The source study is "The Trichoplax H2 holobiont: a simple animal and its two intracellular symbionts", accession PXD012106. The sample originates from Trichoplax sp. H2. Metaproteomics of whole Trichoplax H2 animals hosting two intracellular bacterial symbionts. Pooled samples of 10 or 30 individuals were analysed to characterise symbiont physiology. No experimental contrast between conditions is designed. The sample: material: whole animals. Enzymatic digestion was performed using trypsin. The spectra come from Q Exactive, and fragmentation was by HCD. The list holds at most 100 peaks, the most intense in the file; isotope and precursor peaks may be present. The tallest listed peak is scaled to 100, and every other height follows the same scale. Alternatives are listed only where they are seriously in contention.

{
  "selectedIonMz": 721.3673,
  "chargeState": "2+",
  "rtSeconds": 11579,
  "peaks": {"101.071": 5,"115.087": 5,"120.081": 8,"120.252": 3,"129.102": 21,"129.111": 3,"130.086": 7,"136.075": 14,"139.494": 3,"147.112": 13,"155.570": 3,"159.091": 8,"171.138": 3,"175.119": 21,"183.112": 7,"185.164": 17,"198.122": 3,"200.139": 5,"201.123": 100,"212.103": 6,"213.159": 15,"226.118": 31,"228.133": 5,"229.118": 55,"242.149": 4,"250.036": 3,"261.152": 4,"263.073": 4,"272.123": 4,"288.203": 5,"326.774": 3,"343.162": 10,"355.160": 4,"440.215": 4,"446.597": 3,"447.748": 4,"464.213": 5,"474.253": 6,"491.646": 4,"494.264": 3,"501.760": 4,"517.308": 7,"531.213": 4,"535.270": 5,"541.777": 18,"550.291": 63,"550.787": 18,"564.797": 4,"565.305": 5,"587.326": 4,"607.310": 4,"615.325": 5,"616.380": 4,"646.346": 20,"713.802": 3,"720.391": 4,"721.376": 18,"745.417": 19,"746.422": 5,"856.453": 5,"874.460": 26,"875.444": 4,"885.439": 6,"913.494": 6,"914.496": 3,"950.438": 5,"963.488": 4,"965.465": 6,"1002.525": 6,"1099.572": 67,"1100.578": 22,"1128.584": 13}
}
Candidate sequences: {"DINPQEVEQTIR": "secure"}
Mods: none | Elemental formula: C60H100N18O23 | Precursor error: -0.6 ppm | Bond coverage: 9 of 11 | Protein: Uncharacterized protein (TRIADDRAFT_20628, B3RPX3) | Residues whose order the peaks leave open: D1-I2, Q9-T10
Assigned peaks: a2+ at 201.123, y9+ at 1099.572, y9++ at 550.291, b2+ at 229.118, int PQ at 226.118, y7+ at 874.460, y9+ 13C at 1100.578, y1+ at 175.119, y5+ at 646.346, y6+ at 745.417, y9-NH3++ at 541.777, b3+ at 343.162, y4+ at 517.308, y8+ at 1002.525, int NP at 212.103, y2+ at 288.203, imm Q at 101.071, int IN at 228.133, y7-H2O+ at 856.453, int IN-CO at 200.139, y6+ 13C at 746.422, int PQE at 355.160, y8++ at 501.760, b4+ at 440.215, y10++ at 607.310, int PQ-CO at 198.122